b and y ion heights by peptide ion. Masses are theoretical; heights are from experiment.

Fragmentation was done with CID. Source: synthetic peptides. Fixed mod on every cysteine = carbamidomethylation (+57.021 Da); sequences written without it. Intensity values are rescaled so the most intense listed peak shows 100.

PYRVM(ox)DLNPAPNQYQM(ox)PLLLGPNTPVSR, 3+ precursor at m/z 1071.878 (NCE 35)
[417.224,2] b3
[458.272,9] y4
[503.245,3] b8++
[516.293,1] b4
[551.771,3] b9++
[559.320,3] y5
[583.848,1] y11++
[587.290,2] b10++
[632.375,5] y12++
[663.328,3] b5
[673.363,2] y6
[705.892,3] y13++
[756.867,4] b13++
[770.416,33] y7
[778.355,12] b6
[827.437,100] y8
[838.398,5] b14++
[851.453,2] y15++
[891.439,13] b7
[902.428,9] b15++
[915.483,3] y16++
[940.521,45] y9
[972.504,2] y17++
[975.945,30] b16++
[1005.482,38] b8
[1021.030,65] y18++
[1024.472,3] b17++
[1053.605,18] y10
[1056.549,4] y19++
[1081.014,2] b18++
[1102.535,4] b9
[1105.075,40] y20++
[1137.556,22] b19++
[1162.097,26] y21++
[1166.689,4] y11
[1173.572,49] b10
[1194.098,41] b20++
[1218.639,3] y22++
[1222.609,13] b21++
[1263.742,56] y12
[1270.625,4] b11
[1271.135,2] b22++
[1328.156,3] b23++
[1378.680,11] b24++
[1384.668,4] b12
[1399.204,3] y25++
[1410.777,9] y13
[1476.741,3] b26++
[1477.255,5] y26++
[1512.726,4] b13
[1538.836,4] y14
[1675.790,2] b14
[1701.899,3] y15
[1803.848,2] b15
[1950.884,2] b16

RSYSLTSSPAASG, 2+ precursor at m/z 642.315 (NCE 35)
[234.108,3] y3
[402.198,38] y5
[407.204,2] b3
[489.230,12] y6
[490.246,3] b9++
[494.236,2] b4
[525.764,22] b10++
[561.283,89] b11++
[576.262,8] y7
[604.799,100] b12++
[607.320,19] b5
[677.310,12] y8
[708.367,17] b6
[790.394,2] y9
[795.400,18] b7
[877.426,2] y10
[882.432,65] b8
[1050.521,14] b10
[1121.559,21] b11

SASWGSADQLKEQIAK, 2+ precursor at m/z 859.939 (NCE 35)
[246.108,2] b3
[331.234,12] y3
[432.188,3] b4
[459.293,16] y4
[479.290,4] y8++
[489.209,7] b5
[536.803,5] y9++
[566.275,6] b11++
[572.322,5] y10++
[576.241,6] b6
[588.335,31] y5
[615.838,18] y11++
[630.796,9] b12++
[644.349,36] y12++
[647.278,11] b7
[694.826,13] b13++
[716.430,34] y6
[737.388,54] y13++
[751.368,13] b14++
[762.305,24] b8
[780.904,100] y14++
[786.886,19] b15++
[816.423,22] y15++
[829.514,39] y7
[890.364,5] b9
[957.573,49] y8
[1003.448,20] b10
[1072.600,58] y9
[1131.543,8] b11
[1143.637,35] y10
[1230.669,55] y11
[1260.585,18] b12
[1287.690,63] y12
[1388.644,11] b13
[1473.770,15] y13
[1501.728,22] b14
[1572.765,19] b15

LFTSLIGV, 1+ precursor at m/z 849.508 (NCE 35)
[362.207,4] b3
[401.276,1] y4
[449.239,3] b4
[488.308,3] y5
[562.324,43] b5
[589.356,7] y6
[675.408,100] b6
[732.429,30] b7

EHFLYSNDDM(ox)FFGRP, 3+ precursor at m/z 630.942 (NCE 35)
[267.109,1] b2
[272.172,3] y2
[312.169,2] y5++
[329.193,20] y3
[385.686,5] y6++
[414.177,1] b3
[443.200,6] y7++
[476.262,25] y4
[500.713,6] y8++
[503.717,4] b8++
[527.261,5] b4
[557.735,4] y9++
[561.230,10] b9++
[601.251,12] y10++
[623.330,15] y5
[634.748,2] b10++
[682.782,6] y11++
[690.325,10] b5
[708.282,19] b11++
[770.365,5] y6
[777.357,2] b6
[781.816,16] b12++
[810.327,4] b13++
[885.392,3] y7
[888.378,100] b14++
[891.400,3] b7
[1000.419,2] y8
[1006.427,3] b8
[1121.453,3] b9
[1268.489,1] b10

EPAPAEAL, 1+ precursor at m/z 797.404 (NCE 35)
[298.140,51] b3
[332.182,1] y3
[466.230,2] b5
[500.271,100] y5
[571.309,28] y6
[595.272,14] b6
[666.309,25] b7
[668.361,1] y7

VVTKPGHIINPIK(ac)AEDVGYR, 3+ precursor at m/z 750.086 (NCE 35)
[291.684,1] b6++
[300.192,7] b3
[338.182,8] y2
[360.214,2] b7++
[369.674,2] y6++
[395.204,17] y3
[405.193,4] y7++
[416.756,10] b8++
[428.287,4] b4
[473.298,12] b9++
[490.246,9] y8++
[494.272,38] y4
[525.340,3] b5
[530.319,29] b10++
[546.788,5] y9++
[578.846,25] b11++
[582.361,3] b6
[595.314,90] y10++
[609.299,21] y5
[635.388,57] b12++
[652.336,22] y11++
[708.878,8] y12++
[719.420,23] b7
[720.440,78] b13++
[738.342,50] y6
[765.420,3] y13++
[809.379,92] y7
[820.480,15] b15++
[832.504,13] b8
[833.949,7] y14++
[862.460,4] y15++
[877.994,44] b16++
[910.986,46] y16++
[927.528,23] b17++
[945.588,34] b9
[956.039,8] b18++
[975.034,8] y17++
[979.484,100] y8
[1025.558,70] y18++
[1037.570,9] b19++
[1059.631,49] b10
[1092.568,8] y9
[1156.684,1] b11
[1189.621,44] y10
[1269.768,6] b12
[1303.664,27] y11
[1416.748,4] y12
[1529.832,1] y13

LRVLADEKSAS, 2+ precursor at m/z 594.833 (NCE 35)
[264.119,1] y3
[270.192,5] b2
[369.261,4] b3
[392.214,6] y4
[399.229,1] b7++
[463.277,12] b8++
[482.345,23] b4
[506.793,55] b9++
[521.257,34] y5
[542.311,75] b10++
[553.382,21] b5
[636.284,3] y6
[668.409,100] b6
[707.321,4] y7
[797.452,57] b7
[820.405,2] y8
[919.473,4] y9
[925.547,44] b8
[1012.579,1] b9